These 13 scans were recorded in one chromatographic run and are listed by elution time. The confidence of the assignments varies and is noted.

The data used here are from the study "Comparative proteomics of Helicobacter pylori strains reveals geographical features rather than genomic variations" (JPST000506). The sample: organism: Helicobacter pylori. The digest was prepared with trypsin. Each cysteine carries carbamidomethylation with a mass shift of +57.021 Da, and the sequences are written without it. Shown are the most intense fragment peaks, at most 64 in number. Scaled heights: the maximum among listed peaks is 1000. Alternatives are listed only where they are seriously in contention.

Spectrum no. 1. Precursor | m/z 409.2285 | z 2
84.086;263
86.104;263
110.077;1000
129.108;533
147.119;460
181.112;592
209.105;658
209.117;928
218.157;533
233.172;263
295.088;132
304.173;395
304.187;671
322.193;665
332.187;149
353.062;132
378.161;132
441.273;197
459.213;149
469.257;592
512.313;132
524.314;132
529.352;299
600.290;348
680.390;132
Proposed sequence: HAIFMAK (high, 98%)
Order taken from the database: A6-K7
Fragment ions:
680.390 y6
209.105 b2
322.193 b3
469.257 b4
600.290 b5
332.187 y6-17^2
304.173 b3-18
181.112 a2

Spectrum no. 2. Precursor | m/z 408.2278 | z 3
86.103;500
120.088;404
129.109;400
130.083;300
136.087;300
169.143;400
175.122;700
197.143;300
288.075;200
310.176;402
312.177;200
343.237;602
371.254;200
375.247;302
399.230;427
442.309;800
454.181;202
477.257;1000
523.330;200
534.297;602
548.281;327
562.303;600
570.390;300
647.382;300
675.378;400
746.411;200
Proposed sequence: LREYLASGSAR (fairly high, 90%)
Protein match: Lipid-A-disaccharide synthase (lpxB, A0ABD7CDF0); Organism: Helicobacter pylori; Order taken from the database: L1-E3, S7-R11
Fragment ions:
548.281 y6
399.230 b3
562.303 b4
675.378 b5
746.411 b6
534.297 a4
647.382 a5

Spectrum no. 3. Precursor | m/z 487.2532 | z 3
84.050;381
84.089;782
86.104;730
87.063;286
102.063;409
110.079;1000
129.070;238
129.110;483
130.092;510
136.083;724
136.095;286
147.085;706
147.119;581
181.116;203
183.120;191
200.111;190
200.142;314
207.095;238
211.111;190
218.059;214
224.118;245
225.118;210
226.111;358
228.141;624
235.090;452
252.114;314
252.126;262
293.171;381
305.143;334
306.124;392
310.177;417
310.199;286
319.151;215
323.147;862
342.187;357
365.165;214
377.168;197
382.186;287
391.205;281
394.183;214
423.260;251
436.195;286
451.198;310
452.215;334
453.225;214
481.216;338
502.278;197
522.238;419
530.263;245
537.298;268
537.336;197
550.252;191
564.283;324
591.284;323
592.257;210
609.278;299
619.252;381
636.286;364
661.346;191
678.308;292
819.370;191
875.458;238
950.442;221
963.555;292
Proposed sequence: SSANHAQNLNLYK (fairly high, 90%)
Protein match: Glutamyl-tRNA reductase (hemA, A0AAE7TS85); Organism: Helicobacter pylori; Order taken from the database: S1-L9, Y12-K13
Fragment ions:
310.177 y2
423.260 y3
537.298 y4
875.458 y7-17
678.308 b7-18

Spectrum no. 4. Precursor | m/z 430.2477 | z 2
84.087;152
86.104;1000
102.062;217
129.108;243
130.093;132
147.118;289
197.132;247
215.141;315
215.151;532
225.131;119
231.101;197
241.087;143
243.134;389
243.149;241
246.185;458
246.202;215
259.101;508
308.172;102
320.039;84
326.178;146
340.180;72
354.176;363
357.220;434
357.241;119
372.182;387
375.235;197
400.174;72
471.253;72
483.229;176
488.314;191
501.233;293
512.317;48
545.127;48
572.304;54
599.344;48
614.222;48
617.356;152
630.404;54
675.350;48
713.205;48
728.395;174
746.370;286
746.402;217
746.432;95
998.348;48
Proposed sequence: IEEIEVK (fairly high, 95%)
Order taken from the database: I4-E5, V6-K7
Fragment ions:
246.185 y2
488.314 y4
617.356 y5
746.402 y6
243.134 b2
372.182 b3
357.220 y3-18
599.344 y5-18
728.395 y6-18
215.141 a2
471.253 internal EIEV

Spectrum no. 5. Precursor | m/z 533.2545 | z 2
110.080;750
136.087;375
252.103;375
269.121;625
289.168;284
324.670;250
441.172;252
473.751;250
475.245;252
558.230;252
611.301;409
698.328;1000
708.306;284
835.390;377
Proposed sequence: VMHSAMSFR (fairly high, 90%)
Order taken from the database: V1-M2, A5-R9
Fragment ions:
611.301 y5
698.328 y6
835.390 y7

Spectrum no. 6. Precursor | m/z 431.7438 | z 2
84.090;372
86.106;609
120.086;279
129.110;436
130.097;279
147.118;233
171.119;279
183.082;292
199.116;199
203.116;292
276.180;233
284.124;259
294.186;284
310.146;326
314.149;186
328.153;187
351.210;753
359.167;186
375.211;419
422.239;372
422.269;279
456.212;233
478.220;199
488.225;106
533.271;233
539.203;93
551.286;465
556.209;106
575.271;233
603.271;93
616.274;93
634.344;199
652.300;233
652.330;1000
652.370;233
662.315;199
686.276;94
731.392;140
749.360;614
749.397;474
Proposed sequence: LPTEAGFK (high, 99%)
Order taken from the database: F7-K8
Fragment ions:
294.186 y2
351.210 y3
422.239 y4
551.286 y5
652.330 y6
749.397 y7
533.271 y5-18
328.153 internal PTE
456.212 internal PTEAG

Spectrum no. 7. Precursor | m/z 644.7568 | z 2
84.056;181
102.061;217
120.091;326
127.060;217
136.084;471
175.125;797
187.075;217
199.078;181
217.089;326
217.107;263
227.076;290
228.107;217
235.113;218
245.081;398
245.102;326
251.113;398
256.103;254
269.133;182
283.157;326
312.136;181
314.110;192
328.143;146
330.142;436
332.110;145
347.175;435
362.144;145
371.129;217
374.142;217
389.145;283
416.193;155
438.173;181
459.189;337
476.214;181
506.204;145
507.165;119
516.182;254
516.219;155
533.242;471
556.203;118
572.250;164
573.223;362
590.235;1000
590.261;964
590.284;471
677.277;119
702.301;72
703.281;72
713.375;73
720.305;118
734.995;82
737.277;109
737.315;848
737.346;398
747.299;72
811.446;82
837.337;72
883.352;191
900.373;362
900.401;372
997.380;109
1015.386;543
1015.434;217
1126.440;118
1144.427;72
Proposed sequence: GSEDYFGGEGDR (fairly high, 90%)
Protein match: Alanine--tRNA ligase (alaS, P56452); Organism: Helicobacter pylori; Order taken from the database: G1-E3, G10-R12
Fragment ions:
347.175 y3
476.214 y4
533.242 y5
590.261 y6
737.315 y7
900.373 y8
1015.434 y9
330.142 y3-17
459.189 y4-17
516.219 y5-17
572.250 y6-18
573.223 y6-17
720.305 y7-17
883.352 y8-17
1126.440 y10-18
371.129 b4-18
332.110 internal SED

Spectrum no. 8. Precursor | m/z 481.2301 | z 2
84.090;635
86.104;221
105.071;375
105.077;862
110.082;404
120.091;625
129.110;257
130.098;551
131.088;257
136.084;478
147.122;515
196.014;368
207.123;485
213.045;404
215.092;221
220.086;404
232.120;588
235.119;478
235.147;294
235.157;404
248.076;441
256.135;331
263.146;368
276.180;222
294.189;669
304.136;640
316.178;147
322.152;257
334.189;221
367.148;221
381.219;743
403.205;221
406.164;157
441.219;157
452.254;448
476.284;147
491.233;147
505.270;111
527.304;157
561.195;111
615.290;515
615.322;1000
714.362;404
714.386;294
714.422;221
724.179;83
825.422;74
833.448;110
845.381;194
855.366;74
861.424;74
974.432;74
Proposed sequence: SCVYASFK (fairly high, 90%)
Protein match: tRNA (guanine-N(7)-)-methyltransferase (trmB, O25443); Organism: Helicobacter pylori; Order taken from the database: S1-C2, S6-K8
Fragment ions:
381.219 y3
452.254 y4
615.322 y5
714.386 y6

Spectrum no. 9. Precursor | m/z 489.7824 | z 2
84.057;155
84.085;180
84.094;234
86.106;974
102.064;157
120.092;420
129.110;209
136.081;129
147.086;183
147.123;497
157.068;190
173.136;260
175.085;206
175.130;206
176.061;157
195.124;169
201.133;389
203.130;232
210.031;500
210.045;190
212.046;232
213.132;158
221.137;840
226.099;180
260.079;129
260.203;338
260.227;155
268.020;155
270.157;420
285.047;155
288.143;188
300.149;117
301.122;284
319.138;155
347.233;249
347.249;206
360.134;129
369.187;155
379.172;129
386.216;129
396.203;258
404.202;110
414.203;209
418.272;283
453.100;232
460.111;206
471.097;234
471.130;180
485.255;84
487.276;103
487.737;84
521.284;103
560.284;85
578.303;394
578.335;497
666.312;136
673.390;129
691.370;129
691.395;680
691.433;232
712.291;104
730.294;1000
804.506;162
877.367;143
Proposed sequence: SSILGSSSLK (fairly high, 90%)
Order taken from the database: S1-I3, S8-K10
Fragment ions:
347.233 y3
521.284 y5
578.303 y6
691.395 y7
673.390 y7-18

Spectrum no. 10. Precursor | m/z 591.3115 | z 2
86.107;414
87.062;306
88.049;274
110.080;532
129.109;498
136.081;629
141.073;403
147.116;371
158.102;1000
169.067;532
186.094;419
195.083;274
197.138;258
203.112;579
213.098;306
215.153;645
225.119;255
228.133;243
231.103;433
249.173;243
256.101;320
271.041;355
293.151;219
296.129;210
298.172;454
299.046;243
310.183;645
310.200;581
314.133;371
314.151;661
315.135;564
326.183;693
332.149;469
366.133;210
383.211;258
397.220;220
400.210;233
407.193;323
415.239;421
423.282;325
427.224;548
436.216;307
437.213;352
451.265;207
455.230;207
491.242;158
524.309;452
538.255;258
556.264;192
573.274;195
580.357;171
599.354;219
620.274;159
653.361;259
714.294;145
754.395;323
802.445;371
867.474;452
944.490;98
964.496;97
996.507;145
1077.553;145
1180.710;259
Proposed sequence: NAEITETIYK (fairly high, 90%)
Order taken from the database: N1-A2, T7-K10
Fragment ions:
524.309 y4
653.361 y5
754.395 y6
867.474 y7
996.507 y8
315.135 b3
293.151 y2-17

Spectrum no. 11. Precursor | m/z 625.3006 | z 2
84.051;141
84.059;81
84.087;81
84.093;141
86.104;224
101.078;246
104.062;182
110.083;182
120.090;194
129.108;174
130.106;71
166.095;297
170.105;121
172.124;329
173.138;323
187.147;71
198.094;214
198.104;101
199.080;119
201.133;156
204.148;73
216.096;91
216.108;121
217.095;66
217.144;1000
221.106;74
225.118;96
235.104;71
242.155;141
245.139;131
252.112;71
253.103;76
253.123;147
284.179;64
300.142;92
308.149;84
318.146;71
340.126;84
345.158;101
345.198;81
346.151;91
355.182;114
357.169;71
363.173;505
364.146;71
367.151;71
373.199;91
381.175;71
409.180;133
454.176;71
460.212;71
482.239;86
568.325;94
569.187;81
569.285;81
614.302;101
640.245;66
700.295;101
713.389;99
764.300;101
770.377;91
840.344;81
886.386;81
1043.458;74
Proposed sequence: SLVWMSHM[Oxidation]DK (low, 40%); alternatively SLVWM[Oxidation]SHMDK (very low, 15%)
Fragment ions, assuming the first:
409.180 y3
764.300 y6
482.239 y4-64
886.386 y7-64

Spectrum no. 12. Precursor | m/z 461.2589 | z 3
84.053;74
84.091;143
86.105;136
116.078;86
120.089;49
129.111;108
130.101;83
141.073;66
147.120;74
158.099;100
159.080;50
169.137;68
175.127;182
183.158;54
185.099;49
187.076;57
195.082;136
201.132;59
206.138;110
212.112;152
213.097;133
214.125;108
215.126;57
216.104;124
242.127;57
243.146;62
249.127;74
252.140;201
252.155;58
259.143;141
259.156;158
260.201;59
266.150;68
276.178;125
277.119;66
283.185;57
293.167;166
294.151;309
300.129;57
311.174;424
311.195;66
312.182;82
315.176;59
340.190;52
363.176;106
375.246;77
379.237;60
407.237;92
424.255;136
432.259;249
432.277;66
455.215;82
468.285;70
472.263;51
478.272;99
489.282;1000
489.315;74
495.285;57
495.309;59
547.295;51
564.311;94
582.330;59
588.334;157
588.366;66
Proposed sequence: NPVIASPDVGGVTR (fairly high, 90%)
Protein match: Ribose-phosphate pyrophosphokinase (prs, P56184); Organism: Helicobacter pylori; Order taken from the database: N1-V3, A5-S6, P7-V9, G11-R14
Fragment ions:
432.259 y4
489.282 y5
311.174 b3
424.255 b4
582.330 b6
259.143 y2-17
407.237 b4-17
478.272 b5-17
564.311 b6-18
468.285 internal PVIAS

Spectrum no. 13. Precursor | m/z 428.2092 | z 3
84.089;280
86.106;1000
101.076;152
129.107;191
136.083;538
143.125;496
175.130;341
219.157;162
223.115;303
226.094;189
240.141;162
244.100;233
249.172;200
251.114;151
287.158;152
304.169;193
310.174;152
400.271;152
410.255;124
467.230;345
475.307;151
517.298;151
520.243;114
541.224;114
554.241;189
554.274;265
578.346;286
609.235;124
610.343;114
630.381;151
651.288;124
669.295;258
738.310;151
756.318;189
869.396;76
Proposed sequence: GIQDLSDSYER (fairly high, 90%)
Order taken from the database: G1-D4, D7-S8, Y9-R11
Fragment ions:
467.230 y3
669.295 y5
756.318 y6
869.396 y7
738.310 y6-18